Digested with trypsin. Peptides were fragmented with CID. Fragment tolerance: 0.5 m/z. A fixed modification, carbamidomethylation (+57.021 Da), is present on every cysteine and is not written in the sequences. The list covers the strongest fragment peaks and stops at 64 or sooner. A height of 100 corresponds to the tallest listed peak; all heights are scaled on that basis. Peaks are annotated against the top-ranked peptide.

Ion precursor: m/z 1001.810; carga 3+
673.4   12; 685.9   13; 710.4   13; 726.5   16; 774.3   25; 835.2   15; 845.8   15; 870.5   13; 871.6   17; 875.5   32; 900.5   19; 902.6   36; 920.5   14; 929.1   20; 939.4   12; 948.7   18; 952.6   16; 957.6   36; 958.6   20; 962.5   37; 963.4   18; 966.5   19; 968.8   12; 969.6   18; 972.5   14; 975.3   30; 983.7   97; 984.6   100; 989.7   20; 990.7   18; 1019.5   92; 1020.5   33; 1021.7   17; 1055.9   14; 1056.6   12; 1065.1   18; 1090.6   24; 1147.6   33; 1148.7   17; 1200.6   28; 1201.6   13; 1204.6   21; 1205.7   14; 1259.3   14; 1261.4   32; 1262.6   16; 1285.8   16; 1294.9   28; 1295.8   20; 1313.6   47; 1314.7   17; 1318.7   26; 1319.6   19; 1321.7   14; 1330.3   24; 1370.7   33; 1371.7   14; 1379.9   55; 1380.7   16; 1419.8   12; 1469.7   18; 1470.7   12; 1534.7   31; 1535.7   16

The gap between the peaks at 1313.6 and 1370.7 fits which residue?
Gap: 57.1 | Match: glycine (G) | Residue mass: 57.0

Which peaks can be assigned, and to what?
y7 at 673.4; b16++ at 685.9; y17++ at 710.4; b17-H2O++ at 726.5; y8 at 774.3; y9 at 875.5; b21++ at 900.5; y21++ at 902.6; b22++ or y22-H2O++ at 929.1; b23++ at 957.6; y10 at 962.5; y10 isotope at 963.4; y23++ at 966.5; y11 at 1019.5; y11 isotope at 1020.5; b26++ at 1065.1; y12 at 1090.6; y13 at 1147.6; b14 at 1200.6; b14 isotope at 1201.6; y14 at 1204.6; y14 isotope at 1205.7; b30++ at 1259.3; y15 at 1261.4; y15 isotope at 1262.6; b31++ at 1294.9; b15 at 1313.6; b15 isotope at 1314.7; y16 at 1318.7; y16 isotope at 1319.6; b32++ at 1330.3; b16 at 1370.7; b16 isotope at 1371.7; b33++ at 1379.9; y17 at 1419.8; b17 at 1469.7; b17 isotope at 1470.7; y18 at 1534.7; y18 isotope at 1535.7

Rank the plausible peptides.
{"GGGAGLASHYSNGALGVDTGGGGAGSTTDAAAVAR": "99%"}

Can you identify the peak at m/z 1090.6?
You are looking at y12 at m/z 1090.6, which corresponds to the last 12 residues (AGSTTDAAAVAR), charge 1+.

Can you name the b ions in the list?
b14, b15, b16, b17, b21, b23, b26, b30, b31, b32 and b33.